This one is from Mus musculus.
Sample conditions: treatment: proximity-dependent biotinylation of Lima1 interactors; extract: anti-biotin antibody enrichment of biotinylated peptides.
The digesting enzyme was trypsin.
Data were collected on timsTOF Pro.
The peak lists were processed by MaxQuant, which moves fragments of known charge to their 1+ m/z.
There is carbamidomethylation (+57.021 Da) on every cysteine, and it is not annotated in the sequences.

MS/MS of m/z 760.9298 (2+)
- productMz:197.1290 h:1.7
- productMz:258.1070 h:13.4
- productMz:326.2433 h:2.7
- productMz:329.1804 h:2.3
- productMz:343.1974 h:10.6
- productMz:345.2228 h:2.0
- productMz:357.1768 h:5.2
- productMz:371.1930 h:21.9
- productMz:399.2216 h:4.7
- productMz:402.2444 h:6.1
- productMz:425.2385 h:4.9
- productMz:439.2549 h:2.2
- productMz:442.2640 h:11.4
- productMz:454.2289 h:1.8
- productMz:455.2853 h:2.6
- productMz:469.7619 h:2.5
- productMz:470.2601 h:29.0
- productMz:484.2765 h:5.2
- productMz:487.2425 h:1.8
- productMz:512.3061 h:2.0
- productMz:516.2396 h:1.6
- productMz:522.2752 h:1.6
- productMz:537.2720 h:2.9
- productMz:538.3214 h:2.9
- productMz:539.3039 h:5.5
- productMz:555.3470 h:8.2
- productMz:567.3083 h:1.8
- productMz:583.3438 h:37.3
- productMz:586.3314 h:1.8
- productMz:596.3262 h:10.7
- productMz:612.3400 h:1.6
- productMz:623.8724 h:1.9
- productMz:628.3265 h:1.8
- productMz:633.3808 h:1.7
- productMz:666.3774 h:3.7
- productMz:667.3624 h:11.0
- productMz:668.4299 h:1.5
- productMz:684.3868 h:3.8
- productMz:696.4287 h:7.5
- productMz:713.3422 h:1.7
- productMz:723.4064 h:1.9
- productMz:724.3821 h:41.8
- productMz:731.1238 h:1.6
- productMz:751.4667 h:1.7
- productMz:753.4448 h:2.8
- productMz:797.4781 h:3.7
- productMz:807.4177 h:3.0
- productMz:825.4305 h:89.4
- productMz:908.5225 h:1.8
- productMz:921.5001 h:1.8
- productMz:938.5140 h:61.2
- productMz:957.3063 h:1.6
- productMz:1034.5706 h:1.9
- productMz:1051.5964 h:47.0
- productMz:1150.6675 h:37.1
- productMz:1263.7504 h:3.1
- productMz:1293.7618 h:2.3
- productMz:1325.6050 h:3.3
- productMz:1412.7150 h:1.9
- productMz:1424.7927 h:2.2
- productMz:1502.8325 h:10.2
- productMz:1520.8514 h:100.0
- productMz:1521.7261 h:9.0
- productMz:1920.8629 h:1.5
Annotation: 345.2228 = y3 | 402.2444 = y4 | 539.3039 = y5 | 596.3262 = y6 | 667.3624 = y7 | 724.3821 = y8 | 825.4305 = y9 | 938.5140 = y10 | 469.7619 = y10++ | 1051.5964 = y11 | 1150.6675 = y12 | 1263.7504 = y13 | 258.1070 = b3 | 371.1930 = b4 | 470.2601 = b5 | 583.3438 = b6 | 696.4287 = b7 | 797.4781 = b8 | 522.2752 = y5-NH3 | 807.4177 = y9-H2O | 1034.5706 = y11-NH3 | 623.8724 = y13-NH3++ | 343.1974 = a4 | 442.2640 = a5 | 555.3470 = a6 | 668.4299 = a7 | 1520.8514 = precursor | 326.2433 = int IVL | 399.2216 = int GEIV | 455.2853 = int EIVL
What it could be: {"AGEIVLITGAGHGIGR": 0.99}
Modifications: none
Monoisotopic mass: 1519.8471 Da
Precursor error: -1.3 ppm
Bonds covered: 11 of 15
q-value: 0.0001
Protein: Estradiol 17-beta-dehydrogenase 11 (Hsd17b11, Q9EQ06)
Location: 35-50
Taxon: Mus musculus
Precursor neutral mass: 1519.845 Da
Peptide ends: one end was not made by the enzyme
Residues the ladder does not order: A1-E3, I14-R16